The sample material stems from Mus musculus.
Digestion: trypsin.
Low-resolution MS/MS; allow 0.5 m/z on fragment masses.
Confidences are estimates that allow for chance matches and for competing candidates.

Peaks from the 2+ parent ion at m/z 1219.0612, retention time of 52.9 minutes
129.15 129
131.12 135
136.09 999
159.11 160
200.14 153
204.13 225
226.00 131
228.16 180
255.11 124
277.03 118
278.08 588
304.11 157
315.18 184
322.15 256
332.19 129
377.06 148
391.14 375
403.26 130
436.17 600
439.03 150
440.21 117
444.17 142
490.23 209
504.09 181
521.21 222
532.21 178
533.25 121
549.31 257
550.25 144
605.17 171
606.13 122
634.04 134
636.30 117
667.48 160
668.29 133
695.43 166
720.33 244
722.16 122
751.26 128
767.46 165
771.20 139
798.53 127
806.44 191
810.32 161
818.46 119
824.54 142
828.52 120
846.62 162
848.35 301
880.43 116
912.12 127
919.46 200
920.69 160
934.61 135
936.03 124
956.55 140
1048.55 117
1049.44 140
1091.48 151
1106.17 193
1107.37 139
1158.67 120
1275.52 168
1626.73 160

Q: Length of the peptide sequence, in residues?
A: A total of 22 residues.

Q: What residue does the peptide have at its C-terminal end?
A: That is lysine (K).

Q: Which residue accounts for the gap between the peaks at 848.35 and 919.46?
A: The gap amounts to 71.11; the matching residue is alanine (A) at residue mass 71.04.

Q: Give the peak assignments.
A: 136.09 (immonium Y) | 436.17 (b4) | 848.35 (y8) | 549.31 (b5) | 322.15 (b3) | 720.33 (y7) | 204.13 (y2) | 521.21 (a5) | 490.23 (y5) | 919.46 (y9) | 315.18 (y3-17) | 532.21 (b5-17) | 605.17 (y6) | 159.11 (b2) | 1626.73 (y15) | 304.11 (b3-18) | 131.12 (a2) | 403.26 (y4) | 129.15 (y1-18) | 332.19 (y3) | 1048.55 (y10) | 880.43 (b8-18)

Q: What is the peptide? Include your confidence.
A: SAYNIYVSESFQEAKDDSAQGK
Match probability: 0.99
Other candidates: none close